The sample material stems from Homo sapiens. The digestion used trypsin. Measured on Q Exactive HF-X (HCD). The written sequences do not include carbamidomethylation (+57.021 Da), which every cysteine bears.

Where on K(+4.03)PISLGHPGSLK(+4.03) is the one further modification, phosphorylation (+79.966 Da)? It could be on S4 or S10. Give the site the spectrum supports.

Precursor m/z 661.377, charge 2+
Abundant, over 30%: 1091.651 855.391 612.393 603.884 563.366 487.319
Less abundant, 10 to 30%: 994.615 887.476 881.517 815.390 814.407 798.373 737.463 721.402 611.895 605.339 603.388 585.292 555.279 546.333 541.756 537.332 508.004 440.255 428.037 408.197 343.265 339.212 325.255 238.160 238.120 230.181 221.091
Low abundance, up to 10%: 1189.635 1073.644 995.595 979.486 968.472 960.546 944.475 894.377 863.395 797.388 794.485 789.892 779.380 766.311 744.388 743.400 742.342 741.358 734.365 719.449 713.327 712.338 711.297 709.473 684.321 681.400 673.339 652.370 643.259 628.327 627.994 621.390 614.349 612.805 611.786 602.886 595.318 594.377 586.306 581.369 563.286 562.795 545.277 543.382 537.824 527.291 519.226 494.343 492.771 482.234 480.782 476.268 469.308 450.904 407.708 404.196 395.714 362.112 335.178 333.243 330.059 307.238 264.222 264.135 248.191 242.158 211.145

The fragment evidence, y5 at 585.292, b7 at 737.463 and y7 at 779.380, agrees with S10 but not with S4. The modification resides on S10; written in full, K(+4.03)PISLGHPGS(+79.97)LK(+4.03).

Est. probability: 0.99
Identified fragments:
ion	m/z
y2	264.222
y5	585.292
y7	779.380
y9	979.486
y11	1189.635
y11++	595.318
b2	230.181
b3	343.265
b5	543.382
b7	737.463
b11++	586.306
y3-H3PO4	333.243
y5-H3PO4	487.319
y7-H3PO4	681.400
y8-H3PO4	794.485
y9-H3PO4	881.517
y11-H3PO4	1091.651
y11-H3PO4++	546.333
b3-H2O	325.255
b7-H2O	719.449
b10-H3PO4++	480.782
b11-H3PO4	1073.644
prec-H3PO4++	612.393
prec-H2O++	652.370
int(PISLGH)	605.339